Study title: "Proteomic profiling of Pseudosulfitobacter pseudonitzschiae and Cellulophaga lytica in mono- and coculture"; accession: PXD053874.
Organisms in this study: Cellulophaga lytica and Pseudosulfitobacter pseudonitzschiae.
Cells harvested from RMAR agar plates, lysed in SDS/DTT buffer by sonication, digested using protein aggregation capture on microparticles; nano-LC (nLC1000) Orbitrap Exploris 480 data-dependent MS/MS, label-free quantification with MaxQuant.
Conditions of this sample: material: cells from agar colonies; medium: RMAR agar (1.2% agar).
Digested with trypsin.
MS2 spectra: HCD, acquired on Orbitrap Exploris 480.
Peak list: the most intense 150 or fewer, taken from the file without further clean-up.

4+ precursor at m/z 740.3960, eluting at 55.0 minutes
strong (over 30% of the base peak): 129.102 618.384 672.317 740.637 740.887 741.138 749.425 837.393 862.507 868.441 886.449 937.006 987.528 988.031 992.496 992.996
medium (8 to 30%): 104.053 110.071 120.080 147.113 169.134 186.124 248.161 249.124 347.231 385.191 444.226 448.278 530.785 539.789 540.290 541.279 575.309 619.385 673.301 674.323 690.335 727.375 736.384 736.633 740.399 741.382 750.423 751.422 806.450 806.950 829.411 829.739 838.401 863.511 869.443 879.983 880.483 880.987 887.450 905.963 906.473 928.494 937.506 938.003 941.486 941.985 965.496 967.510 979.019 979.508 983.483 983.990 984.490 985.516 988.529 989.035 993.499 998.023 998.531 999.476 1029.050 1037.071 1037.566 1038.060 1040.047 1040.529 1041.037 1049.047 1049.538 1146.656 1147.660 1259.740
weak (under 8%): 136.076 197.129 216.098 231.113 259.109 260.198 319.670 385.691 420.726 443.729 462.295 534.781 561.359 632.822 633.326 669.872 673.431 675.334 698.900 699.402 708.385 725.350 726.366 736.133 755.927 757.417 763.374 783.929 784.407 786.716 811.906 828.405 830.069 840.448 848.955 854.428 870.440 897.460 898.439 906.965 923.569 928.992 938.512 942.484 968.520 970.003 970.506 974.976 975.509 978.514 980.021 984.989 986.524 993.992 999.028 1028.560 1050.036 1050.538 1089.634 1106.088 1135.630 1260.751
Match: EFGKPMPVVTNFTNHLGNILMGLTSLK - 99%
PTMs: none
Elemental formula: C134H216N34O37S2
Calculated monoisotopic mass: 2957.5507 Da
Precursor error: +1.4 ppm
Intensity explained: 63%
Bond coverage: 20 of 26
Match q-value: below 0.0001
Organism: Cellulophaga lytica
Observed mass: 2957.555 Da
Order not fixed by the main ion series: E1-M6, P7-V8
Explained peaks: 749.425 y7, 618.384 y6, 987.528 y18++, 988.031 y18++ isotope, 129.102 y1-H2O, 672.317 b6-H2O, 862.507 y8, 868.441 b8-H2O, 992.996 b18++ isotope, 992.496 b18++, 886.449 b8, 937.006 y17++, 750.423 y7 isotope, 983.990 b18-H2O++ isotope, 983.483 b18-H2O++, 1146.656 y11, 988.529 y18++ 2nd isotope, 937.506 y17++ isotope, 879.983 y16++, 1037.566 y19++ isotope, 984.490 b18-H2O++ 2nd isotope, 1037.071 y19++, 869.443 b8-H2O isotope, 186.124 internal-GK, 863.511 y8 isotope, 993.499 b18++ 2nd isotope, 448.278 y4, 619.385 y6 isotope, 806.450 y15++, 880.483 y16++ isotope, 985.516 b9, 249.124 a2, 887.450 b8 isotope, 806.950 y15++ isotope, 1147.660 y11 isotope, 1038.060 y19++ 2nd isotope, 147.113 y1, 1040.529 b19-NH3++, 938.003 y17++ 2nd isotope, 736.633 prec-NH3++++ 2nd isotope, 736.384 prec-NH3++++ isotope, 751.422 y7 2nd isotope, 385.191 b7-H2O++, 673.301 b6-NH3, 347.231 y3, 967.510 b9-H2O, 1259.740 y12, 541.279 b5-H2O, 740.399 prec++++, 880.987 y16++ 2nd isotope, 1041.037 b19-NH3++ isotope, 104.053 Imm-M, 110.071 Imm-H, 979.019 y18-H2O++ isotope, 690.335 b6, 120.080 Imm-F, 444.226 b4-H2O, 928.494 y17-NH3++, 169.134 internal-PV-CO, 989.035 y18++ 3rd isotope, 698.900 y13++, 978.514 y18-H2O++, 986.524 b9 isotope, 216.098 internal-TN, 443.729 b8++, 870.440 b8-H2O 2nd isotope, 699.402 y13++ isotope, 928.992 y17-NH3++ isotope, 968.520 b9-H2O isotope, 898.439 b16-NH3++, 260.198 y2, 534.781 b10-H2O++, 993.992 b18++ 3rd isotope, 984.989 b18-H2O++ 3rd isotope, 385.691 b7-H2O++ isotope, 259.109 b2-H2O, 197.129 internal-PV, 1028.560 y19-NH3++, 938.512 y17++ 3rd isotope, 561.359 y5, 755.927 y14++, 1089.634 y10, 736.133 prec-NH3++++, 1260.751 y12 isotope